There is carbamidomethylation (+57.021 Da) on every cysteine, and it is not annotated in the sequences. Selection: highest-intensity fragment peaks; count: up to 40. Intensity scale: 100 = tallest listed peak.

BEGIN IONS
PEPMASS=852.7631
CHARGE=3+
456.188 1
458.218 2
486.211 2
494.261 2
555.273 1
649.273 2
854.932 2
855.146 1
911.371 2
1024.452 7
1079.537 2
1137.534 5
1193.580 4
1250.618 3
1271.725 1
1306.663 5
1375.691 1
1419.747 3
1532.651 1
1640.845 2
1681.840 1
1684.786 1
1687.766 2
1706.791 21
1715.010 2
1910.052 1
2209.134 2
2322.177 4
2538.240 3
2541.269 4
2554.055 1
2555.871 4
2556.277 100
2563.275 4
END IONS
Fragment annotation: 494.261 [y4+], 1079.537 [y9+], 1193.580 [y10+], 1306.663 [y11+], 1419.747 [y12+], 2322.177 [y19+], 486.211 [b4+], 649.273 [b5+], 911.371 [b7+], 456.188 [b7++], 1024.452 [b8+], 1137.534 [b9+], 1250.618 [b10+], 458.218 [a4+], 2556.277 [prec+]
Assignment: AYNHYFDLIIINDNLDKAFEK
How sure: confident
Alternative assignments: none close
Modifications: none
Calculated monoisotopic mass: 2555.2696 Da
Share of listed intensity explained: 72%
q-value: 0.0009
Organism: Homo sapiens
Measured neutral mass: 2555.267 Da

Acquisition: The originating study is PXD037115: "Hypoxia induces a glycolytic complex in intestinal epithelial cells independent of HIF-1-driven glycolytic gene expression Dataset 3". The sample is from Homo sapiens. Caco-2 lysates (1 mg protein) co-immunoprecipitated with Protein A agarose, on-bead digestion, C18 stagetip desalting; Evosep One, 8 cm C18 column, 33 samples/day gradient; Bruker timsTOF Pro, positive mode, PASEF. Digestion protease: trypsin. Note that fragments of known charge are reported as if singly charged.